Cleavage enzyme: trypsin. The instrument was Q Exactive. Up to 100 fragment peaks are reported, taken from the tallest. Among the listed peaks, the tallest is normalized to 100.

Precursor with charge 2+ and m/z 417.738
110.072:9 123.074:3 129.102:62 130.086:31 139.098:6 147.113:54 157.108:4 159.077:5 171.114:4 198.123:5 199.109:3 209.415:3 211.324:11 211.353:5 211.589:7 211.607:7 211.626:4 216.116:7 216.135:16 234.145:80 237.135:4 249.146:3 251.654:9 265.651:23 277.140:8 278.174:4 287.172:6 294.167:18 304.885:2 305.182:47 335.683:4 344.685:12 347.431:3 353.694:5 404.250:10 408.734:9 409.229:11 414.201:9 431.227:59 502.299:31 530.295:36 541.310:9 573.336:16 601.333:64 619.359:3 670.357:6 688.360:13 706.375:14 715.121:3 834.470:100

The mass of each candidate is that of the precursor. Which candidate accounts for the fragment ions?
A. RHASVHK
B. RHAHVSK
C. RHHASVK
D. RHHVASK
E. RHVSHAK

Select D (RHHVASK). Ion types: b and y; matched: 5 for A, 7 for B, 7 for C, 12 for D and 5 for E.

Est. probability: 0.99
Peak identities:
110.072	imm H
129.102	y1-18
130.086	y1-17
147.113	y1
159.077	int AS
171.114	int VA
216.135	y2-18
234.145	y2
237.135	int HV
265.651	b4^2
277.140	b2-17
287.172	y3-18
294.167	b2
305.182	y3
335.683	b6-18^2
344.685	b6^2
404.250	y4
408.734	p-18^2
409.229	p-17^2
414.201	b3-17
431.227	b3
502.299	a4
530.295	b4
541.310	y5
573.336	a5
601.333	b5
670.357	b6-18
688.360	b6
834.470	p